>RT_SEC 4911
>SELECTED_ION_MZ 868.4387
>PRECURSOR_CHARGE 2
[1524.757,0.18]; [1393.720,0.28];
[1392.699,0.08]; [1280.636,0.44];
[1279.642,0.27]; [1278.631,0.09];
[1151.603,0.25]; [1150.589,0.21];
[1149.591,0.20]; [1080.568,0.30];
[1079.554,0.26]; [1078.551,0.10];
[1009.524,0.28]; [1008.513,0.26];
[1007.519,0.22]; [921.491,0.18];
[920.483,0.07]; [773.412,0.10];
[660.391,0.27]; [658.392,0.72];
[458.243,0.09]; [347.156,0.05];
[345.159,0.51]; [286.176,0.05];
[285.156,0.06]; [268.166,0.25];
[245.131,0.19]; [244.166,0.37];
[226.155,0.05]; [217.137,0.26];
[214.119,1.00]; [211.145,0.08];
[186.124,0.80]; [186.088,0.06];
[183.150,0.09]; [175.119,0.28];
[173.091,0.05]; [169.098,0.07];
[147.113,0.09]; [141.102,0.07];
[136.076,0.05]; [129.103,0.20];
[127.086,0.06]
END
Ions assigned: 175.119 [y1 +R] | 658.392 [y6] | 773.412 [y7 +D] | 920.483 [y8 +F] | 1007.519 [y9 +S] | 1078.551 [y10 +A] | 1149.591 [y11 +A] | 1278.631 [y12 +E] | 214.119 [b2 +NV] | 345.159 [b3 +M] | 458.243 [b4 +I] | 186.124 [a2] | 217.137 [internal MI-CO] | 245.131 [internal MI] | 268.166 [internal TIA-H2O] | 286.176 [internal TIA] | 1008.513 [y9 M+1] | 1009.524 [y9 M+2] | 1150.589 [y11 M+1]
Proposed sequence: NVMIEAASFDPTTIAR
Estimated confidence: confident
Mods: none
Formula: C75H122N20O25S
Calculated mass: 1734.8611 Da
Backbone bonds with an ion: 10 of 15
Stretches of unproven order: N1-V2, P11-A15

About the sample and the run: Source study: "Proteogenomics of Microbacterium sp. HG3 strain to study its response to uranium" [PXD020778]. This sample is of Microbacterium sp. origin. Sample details: strain: HG3. The protease here was trypsin. Tandem mass spectra were obtained on Q Exactive HF.